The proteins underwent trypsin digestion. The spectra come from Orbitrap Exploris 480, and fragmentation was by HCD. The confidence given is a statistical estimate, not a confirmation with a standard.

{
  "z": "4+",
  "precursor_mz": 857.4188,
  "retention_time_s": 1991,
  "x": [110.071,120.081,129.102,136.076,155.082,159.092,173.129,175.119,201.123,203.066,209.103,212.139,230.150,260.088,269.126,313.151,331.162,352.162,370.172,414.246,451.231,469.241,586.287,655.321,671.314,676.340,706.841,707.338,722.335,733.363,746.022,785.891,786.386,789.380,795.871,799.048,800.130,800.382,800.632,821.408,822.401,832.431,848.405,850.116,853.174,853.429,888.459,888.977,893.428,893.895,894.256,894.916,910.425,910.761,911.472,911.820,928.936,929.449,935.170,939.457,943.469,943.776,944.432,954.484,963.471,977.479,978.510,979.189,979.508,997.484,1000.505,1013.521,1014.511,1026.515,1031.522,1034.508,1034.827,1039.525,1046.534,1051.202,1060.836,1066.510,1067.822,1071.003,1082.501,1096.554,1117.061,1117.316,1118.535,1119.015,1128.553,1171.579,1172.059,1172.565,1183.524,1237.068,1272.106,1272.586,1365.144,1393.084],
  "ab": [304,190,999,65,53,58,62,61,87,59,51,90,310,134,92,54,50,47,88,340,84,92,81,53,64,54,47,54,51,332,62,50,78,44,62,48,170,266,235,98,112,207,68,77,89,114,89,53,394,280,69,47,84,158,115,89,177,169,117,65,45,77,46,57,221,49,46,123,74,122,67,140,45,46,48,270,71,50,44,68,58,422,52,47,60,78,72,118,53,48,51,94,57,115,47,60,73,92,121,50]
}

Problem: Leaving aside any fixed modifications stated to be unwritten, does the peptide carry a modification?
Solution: No.

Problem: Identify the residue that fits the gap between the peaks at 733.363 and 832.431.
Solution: The gap is 99.068, which matches valine (V), residue mass 99.068.

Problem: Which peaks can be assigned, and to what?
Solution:
175.119,y1 +R
414.246,y4 +APA
676.340,y6 +FD
733.363,y7 +G
832.431,y8 +V
963.471,y9 +M
1034.508,y10 +A
1171.579,y11 +H
586.287,y11^2
893.428,y17^2
928.936,y18^2 +A
997.484,y19^2 +H
1071.003,y20^2 +F
1172.059,y22^2 +TT
1272.106,y24^2 +AE
848.405,y24^3
1365.144,y25^2 +W
910.425,y25^3
1066.510,y30^3
800.130,y30^4
230.150,b2 +TK
785.891,b14^2
821.408,b15^2 +A
1128.553,b21^2
722.335,y14-NH3^2
212.139,b2-H2O
469.241,b9-H2O^2
853.174,prec-NH3^4
155.082,internal PG
173.129,internal TV-CO
201.123,internal TV
209.103,internal HA
269.126,internal PGN
370.172,internal PGNT
655.321,internal PGNTVW
110.071,imm H
120.081,imm F
159.092,imm W
786.386,b14^2 13C
800.382,y30^4 13C
800.632,y30^4 13C2
853.429,prec-NH3^4 13C
910.761,y25^3 13C
1172.565,y22^2 13C

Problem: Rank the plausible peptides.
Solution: TKPGNTVWAETTFHAPVEGTMHAMVGFDAPAR
Estimated confidence: 99%